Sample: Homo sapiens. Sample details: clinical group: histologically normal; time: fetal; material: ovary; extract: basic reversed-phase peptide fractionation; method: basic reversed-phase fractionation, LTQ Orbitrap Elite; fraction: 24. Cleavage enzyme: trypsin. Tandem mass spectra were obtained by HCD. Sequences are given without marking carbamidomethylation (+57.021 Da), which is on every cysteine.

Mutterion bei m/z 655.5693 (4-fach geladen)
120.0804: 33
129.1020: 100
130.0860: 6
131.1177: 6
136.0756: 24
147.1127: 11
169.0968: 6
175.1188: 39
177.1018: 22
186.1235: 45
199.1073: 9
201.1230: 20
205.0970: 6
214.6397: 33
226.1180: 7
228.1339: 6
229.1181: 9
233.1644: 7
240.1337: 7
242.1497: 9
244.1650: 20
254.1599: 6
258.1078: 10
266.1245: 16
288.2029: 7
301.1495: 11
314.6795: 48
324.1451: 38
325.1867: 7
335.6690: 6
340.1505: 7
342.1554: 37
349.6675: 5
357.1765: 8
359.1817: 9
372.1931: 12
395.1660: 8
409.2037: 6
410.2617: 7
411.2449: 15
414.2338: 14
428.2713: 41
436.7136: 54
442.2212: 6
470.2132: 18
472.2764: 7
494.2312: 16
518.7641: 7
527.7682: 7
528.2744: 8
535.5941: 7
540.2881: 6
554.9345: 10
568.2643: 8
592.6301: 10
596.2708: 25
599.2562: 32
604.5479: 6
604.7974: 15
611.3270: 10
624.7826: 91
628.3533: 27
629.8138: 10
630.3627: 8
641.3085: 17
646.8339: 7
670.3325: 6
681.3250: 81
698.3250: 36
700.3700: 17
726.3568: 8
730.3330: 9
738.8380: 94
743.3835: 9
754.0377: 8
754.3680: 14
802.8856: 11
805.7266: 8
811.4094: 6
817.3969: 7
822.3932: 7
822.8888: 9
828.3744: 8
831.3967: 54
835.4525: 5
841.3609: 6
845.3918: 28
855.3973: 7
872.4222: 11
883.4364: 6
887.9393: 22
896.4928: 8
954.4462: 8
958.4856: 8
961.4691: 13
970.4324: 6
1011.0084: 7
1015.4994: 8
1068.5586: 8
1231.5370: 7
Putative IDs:
#1 GFHQEVFLGKDLGGFDEDAEPRR | 0.99
PTMs: none; Formula: C116H171N33O37; Mass error: -1.2 ppm; Bond coverage: 18 of 22
Annotation: {"y13(2+)": 738.8380, "y11(2+)": 624.7826, "y12(2+)": 681.3250, "y15(2+)": 831.3967, "y7(2+)": 436.7136, "y5(2+)": 314.6795, "internal-GK": 186.1235, "y3": 428.2713, "y1": 175.1188, "b3-H2O": 324.1451, "b3": 342.1554, "b6": 698.3250, "imm(F)": 120.0804, "y3(2+)": 214.6397, "b5": 599.2562, "b7": 845.3918, "y5": 628.3533, "y10(2+)": 596.2708, "y16(2+)": 887.9393, "a2": 177.1018, "internal-EV-CO": 201.1230, "b4": 470.2132, "internal-HQ": 266.1245, "y8(2+)": 494.2312, "y3-NH3": 411.2449, "y21(4+) M+1": 604.7974, "internal-LGKD": 414.2338, "y17(2+)": 961.4691, "y6(2+)": 372.1931, "internal-GKD": 301.1495, "y14(2+)": 802.8856, "y7": 872.4222, "y5-NH3": 611.3270, "internal-QE": 258.1078, "b11(2+)": 629.8138, "internal-EV": 229.1181, "y6": 743.3835, "y15-NH3(2+)": 822.8888, "y21(3+)": 805.7266, "y6-NH3": 726.3568, "b7-NH3": 828.3744, "b8": 958.4856, "internal-QEV": 357.1765, "b9": 1015.4994, "internal-HQE": 395.1660, "y18(2+)": 1011.0084, "y14(3+)": 535.5941, "y3-H2O": 410.2617, "y15-H2O(2+)": 822.3932, "a7": 817.3969, "y11-NH3": 1231.5370, "y7-NH3": 855.3973, "b2": 205.0970, "internal-LGG": 228.1339, "internal-PR": 254.1599, "y4-NH3": 540.2881, "y21(4+)": 604.5479, "a4": 442.2212, "a6": 670.3325, "b6(2+)": 349.6675}